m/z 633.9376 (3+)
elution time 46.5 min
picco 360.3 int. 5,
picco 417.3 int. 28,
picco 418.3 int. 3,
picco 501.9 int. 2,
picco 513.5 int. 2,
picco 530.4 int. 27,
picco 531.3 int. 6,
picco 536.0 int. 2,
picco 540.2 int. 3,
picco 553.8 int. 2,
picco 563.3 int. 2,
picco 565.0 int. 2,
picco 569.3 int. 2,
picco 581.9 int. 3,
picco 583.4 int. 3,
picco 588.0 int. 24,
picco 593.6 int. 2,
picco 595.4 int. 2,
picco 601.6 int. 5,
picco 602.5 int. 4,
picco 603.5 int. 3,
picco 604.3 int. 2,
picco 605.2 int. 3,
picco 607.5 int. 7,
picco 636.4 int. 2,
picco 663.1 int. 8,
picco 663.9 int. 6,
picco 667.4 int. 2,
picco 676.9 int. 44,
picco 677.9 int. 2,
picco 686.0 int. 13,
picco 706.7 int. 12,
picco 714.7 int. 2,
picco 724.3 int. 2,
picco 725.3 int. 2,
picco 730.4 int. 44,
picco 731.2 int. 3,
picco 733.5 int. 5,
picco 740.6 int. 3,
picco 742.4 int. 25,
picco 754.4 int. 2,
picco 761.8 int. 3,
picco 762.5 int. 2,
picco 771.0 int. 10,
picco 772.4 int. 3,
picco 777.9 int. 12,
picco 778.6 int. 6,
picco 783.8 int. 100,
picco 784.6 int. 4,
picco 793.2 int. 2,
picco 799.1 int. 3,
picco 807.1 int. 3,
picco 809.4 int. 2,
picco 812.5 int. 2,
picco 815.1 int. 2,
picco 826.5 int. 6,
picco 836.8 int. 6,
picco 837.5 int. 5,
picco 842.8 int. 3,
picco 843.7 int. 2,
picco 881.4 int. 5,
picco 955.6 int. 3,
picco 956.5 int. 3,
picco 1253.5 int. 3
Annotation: 360.3 -> y3; 417.3 -> y4; 530.4 -> y5; 730.4 -> y7; 605.2 -> b4; 881.4 -> b6; 636.4 -> b9^2; 686.0 -> b10^2; 742.4 -> b11^2; 771.0 -> b12^2; 676.9 -> b10-H2O^2; 724.3 -> a5; 418.3 -> y4 13C; 531.3 -> y5 13C; 731.2 -> y7 13C
Proposed peptide: HFC(cam)C(cam)FEC(cam)ETVLGGQR, 99%
Calculated mass: 1898.7862 Da
Precursor error: +2.5 ppm
Intensity explained: 43%
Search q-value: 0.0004
Measured neutral mass: 1898.791 Da
Order not shown by the fragments: H1-C4, F5-E6, C7-E8, G13-R15

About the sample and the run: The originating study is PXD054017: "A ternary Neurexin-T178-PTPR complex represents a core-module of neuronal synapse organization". The study covers Mus musculus and Rattus norvegicus. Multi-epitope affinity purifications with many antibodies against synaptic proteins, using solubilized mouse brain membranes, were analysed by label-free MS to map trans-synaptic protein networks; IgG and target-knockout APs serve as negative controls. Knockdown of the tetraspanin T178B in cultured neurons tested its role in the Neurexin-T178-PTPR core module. Sample conditions: material: brain membrane fraction; treatment: control IgG affinity purification; method: Orbitrap Elite, CID top10. Enzyme used for proteolysis: trypsin. Fragmentation = CID. MS2 resolution: low (0.5 m/z tolerance).